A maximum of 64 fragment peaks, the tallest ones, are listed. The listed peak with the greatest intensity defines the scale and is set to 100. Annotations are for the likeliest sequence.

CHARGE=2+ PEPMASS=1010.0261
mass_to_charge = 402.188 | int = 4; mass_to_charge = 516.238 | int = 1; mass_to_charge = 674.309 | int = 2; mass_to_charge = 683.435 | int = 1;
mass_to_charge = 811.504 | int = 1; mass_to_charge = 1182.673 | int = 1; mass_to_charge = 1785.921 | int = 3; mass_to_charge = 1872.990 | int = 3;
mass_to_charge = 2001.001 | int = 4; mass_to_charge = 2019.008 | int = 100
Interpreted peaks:
402.188: y(4)
516.238: y(5)
674.309: y(7)
683.435: b(6)
811.504: b(7)
1182.673: b(11)
1785.921: b(17)
1872.990: b(18)
Rank 1: KVDKVIQAQTAYSANPASQ (prob. 90%)
Modifications: none
Calculated monoisotopic mass: 2018.0433 Da
Precursor mass error: -2.8 ppm
Bonds covered: 8 of 18
From protein: Syntenin-1 (Sdcbp, O08992)
Protein positions: 11-29
Species: Mus musculus
Precursor neutral mass: 2018.038 Da
Order taken from the database: K1-I6, A8-A11, S13-A14, P16-A17

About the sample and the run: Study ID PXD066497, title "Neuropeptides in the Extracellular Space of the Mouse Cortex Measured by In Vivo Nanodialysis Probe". Organism(s): Mus musculus. Measurement was carried out with no protease digestion. MS used: timsTOF Pro.